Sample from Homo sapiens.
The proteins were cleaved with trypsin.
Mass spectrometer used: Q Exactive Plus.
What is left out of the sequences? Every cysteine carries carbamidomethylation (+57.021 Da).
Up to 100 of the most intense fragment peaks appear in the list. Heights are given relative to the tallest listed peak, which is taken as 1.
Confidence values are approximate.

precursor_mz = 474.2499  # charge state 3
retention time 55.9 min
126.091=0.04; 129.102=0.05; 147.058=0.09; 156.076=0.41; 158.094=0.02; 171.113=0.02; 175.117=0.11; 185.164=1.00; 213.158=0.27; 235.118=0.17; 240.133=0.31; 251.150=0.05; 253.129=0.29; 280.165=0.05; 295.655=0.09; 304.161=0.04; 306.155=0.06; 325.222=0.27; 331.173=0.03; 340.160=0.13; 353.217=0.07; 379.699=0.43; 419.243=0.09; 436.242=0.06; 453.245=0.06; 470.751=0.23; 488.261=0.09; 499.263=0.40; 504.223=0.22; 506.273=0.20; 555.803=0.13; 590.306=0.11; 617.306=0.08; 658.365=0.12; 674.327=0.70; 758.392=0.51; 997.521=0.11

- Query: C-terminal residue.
  H, histidine.

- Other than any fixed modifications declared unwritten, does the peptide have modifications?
  The answer is yes: phosphorylation on S5.

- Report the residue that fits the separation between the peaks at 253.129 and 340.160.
  The peaks are 87.031 apart, matching serine (S) with residue mass 87.032.

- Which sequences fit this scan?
  LVIGS[Phospho]LPAHLSPH
Match probability: 0.99

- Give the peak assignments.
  [(185.164, "a2"), (758.392, "y7"), (379.699, "y7(2+)"), (156.076, "y1"), (499.263, "y10-98(2+)"), (253.129, "y2"), (213.158, "b2"), (470.751, "y9-98(2+)"), (506.273, "int PAHLS"), (235.118, "y2-18"), (340.160, "y3"), (555.803, "y11-98(2+)"), (590.306, "y5"), (997.521, "y10-98"), (295.655, "y5(2+)"), (436.242, "y8(2+)"), (453.245, "y4"), (306.155, "int PAH"), (251.150, "int HL"), (331.173, "y6(2+)"), (171.113, "int IG")]

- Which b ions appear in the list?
  b2.

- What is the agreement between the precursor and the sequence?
  The calculated m/z equals 474.2498; accordingly, the error equals +0.2 ppm.